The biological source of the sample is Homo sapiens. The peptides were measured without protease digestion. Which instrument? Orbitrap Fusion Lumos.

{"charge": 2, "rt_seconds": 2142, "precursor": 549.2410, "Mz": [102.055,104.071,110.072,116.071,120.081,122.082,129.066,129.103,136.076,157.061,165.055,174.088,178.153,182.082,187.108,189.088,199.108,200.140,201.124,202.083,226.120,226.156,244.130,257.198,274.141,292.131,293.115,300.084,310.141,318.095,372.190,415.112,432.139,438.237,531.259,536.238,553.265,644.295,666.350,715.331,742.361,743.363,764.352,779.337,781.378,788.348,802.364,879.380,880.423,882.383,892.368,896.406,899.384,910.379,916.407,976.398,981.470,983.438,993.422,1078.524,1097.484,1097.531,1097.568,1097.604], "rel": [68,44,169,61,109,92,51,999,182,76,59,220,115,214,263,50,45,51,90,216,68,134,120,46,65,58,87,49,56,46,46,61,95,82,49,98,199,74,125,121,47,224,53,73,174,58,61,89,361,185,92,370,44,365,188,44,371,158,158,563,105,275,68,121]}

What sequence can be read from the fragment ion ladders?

The neutral mass is 1096.467 Da for the 2+ precursor at m/z 549.2410.

y ions read from the C-terminal end; the starting point is water plus a proton (19.018):
y1 182.082: +163.064 = Y
y2 310.141: +128.059 = Q
y3 438.237: +128.096 = K
y4 553.265: +115.028 = D
y5 666.350: +113.085 = L/I
y6 781.378: +115.028 = D
y7 896.406: +115.028 = D
y8 983.438: +87.032 = S
Taking the last y ion from MH+ leaves 114.04 = N

b series, reading in from the N-terminus, initial value a proton (1.007):
b2 202.083: +201.076 = possibly N + S (order not shown)
b4 432.139: +230.056 = a gap consistent with D + D
b? 788.348: +356.209 = a gap, not read here
b? 916.407: +128.059 = Q
What is left from the last b ion to MH+ less water: 163.06 = Y

Result: NSDDIDKQY, 1096.467 Da (calculated). The mass differences alone cannot distinguish L from I.

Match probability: 99%
Fragment assignments: Y immonium (136.076), a_2 (174.088), y_1 (182.082), b_2 (202.083), y_2-H2O (292.131), y_2-NH3 (293.115), b_3-NH3 (300.084), y_2 (310.141), internal SDD (318.095), internal DKQ (372.190), b_4-NH3 (415.112), b_4 (432.139), y_3 (438.237), y_4-NH3 (536.238), y_4 (553.265), y_5 (666.350), y_6-NH3 (764.352), y_6 (781.378), b_7 (788.348), y_7-NH3 (879.380), y_7 (896.406), b_8-NH3 (899.384), b_8 (916.407), y_8 (983.438), precursor (1097.484)